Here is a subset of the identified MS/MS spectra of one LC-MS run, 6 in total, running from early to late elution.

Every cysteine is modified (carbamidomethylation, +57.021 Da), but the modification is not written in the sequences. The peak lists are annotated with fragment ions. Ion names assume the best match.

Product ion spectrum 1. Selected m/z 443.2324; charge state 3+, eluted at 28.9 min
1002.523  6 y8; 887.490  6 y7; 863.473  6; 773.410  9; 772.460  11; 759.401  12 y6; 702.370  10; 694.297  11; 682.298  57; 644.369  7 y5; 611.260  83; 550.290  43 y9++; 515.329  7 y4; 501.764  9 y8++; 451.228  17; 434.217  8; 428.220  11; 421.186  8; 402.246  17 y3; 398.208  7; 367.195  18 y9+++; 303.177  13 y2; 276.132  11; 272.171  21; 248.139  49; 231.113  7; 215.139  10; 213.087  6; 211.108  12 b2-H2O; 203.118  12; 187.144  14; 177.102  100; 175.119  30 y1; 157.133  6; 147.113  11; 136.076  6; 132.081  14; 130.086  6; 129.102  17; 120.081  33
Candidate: [Acetyl]-SVPDKDELVQR [99%]
PTMs: acetylation on the N-terminus | Elemental formula: C56H94N16O21

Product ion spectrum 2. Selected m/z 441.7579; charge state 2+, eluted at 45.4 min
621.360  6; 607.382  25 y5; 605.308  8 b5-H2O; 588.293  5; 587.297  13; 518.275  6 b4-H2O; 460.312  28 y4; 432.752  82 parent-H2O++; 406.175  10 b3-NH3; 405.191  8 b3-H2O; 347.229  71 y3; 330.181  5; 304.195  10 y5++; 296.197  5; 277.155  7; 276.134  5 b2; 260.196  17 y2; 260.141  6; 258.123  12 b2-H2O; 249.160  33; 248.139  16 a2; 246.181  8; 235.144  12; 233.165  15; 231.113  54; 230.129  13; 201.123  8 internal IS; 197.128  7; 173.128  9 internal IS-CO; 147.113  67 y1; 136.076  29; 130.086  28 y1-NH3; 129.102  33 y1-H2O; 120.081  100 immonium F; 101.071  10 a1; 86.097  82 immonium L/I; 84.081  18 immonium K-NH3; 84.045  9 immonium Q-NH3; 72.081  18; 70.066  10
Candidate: QFFISIK [99%]
PTMs: none | Elemental formula: C44H67N9O10

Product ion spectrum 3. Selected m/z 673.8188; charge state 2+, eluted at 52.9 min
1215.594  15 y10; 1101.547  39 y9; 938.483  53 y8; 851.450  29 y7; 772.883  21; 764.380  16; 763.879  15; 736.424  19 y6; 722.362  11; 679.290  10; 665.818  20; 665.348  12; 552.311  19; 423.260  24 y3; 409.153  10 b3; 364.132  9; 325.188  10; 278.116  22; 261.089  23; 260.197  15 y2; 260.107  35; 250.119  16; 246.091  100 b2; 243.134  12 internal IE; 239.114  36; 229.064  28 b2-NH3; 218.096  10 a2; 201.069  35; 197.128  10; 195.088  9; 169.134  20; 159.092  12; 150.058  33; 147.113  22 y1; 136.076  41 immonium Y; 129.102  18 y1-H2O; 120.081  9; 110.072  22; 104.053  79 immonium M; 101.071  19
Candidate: MNYSDAIEYLK [99%]
PTMs: none | Elemental formula: C60H91N13O20S

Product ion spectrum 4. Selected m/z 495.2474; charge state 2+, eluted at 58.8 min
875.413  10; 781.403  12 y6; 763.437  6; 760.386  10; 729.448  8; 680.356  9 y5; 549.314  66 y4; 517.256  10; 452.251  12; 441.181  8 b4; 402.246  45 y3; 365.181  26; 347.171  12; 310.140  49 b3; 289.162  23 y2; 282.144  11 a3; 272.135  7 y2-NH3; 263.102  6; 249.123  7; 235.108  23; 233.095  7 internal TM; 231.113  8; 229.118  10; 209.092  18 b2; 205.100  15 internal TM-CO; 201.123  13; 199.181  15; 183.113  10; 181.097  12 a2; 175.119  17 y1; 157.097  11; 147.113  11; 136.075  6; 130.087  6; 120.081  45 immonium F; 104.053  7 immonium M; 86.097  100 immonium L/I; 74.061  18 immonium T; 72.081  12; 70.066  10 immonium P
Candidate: [Gln->pyro-Glu]-QPTMFLNR [99%]
PTMs: cyclisation to pyroglutamate on the N-terminus | Elemental formula: C44H68N12O12S

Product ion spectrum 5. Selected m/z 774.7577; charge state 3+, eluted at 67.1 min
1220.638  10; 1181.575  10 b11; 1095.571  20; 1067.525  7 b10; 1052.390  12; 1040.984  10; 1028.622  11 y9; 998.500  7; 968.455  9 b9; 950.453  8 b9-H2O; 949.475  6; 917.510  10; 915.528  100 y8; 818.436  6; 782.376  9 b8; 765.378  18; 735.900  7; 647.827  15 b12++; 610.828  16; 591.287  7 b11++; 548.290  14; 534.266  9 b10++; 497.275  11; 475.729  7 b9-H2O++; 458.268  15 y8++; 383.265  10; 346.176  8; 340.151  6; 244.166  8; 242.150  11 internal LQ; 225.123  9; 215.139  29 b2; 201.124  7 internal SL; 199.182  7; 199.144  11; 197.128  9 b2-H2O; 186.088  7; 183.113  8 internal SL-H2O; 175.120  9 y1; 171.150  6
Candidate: TLHNSGATWVNLLPTSLQTLR [90%]
PTMs: none | Elemental formula: C103H168N30O31

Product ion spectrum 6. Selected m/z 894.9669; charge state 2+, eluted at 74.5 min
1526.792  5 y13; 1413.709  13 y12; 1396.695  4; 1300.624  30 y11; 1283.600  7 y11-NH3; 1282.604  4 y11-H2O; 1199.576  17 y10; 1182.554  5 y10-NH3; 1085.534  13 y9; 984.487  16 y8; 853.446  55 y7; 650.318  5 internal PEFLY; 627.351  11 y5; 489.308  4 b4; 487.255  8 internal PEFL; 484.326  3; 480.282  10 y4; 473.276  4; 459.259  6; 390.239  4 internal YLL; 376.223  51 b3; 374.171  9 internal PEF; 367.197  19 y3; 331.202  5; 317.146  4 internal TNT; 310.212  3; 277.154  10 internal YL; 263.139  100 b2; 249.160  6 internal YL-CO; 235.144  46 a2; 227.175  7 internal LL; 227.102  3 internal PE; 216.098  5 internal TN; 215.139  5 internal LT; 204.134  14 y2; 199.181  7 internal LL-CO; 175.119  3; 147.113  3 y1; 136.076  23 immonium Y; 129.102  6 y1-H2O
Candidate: VYLLTNTMPEFLYGK [99%]
PTMs: none | Elemental formula: C85H129N17O23S

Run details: Sample origin: Psylliodes chrysocephalus. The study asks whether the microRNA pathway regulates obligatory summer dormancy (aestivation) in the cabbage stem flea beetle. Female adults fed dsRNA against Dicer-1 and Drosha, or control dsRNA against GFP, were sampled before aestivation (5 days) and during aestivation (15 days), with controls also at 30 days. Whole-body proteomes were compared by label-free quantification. The protease used was trypsin. Instrument and fragmentation method: Q Exactive, HCD.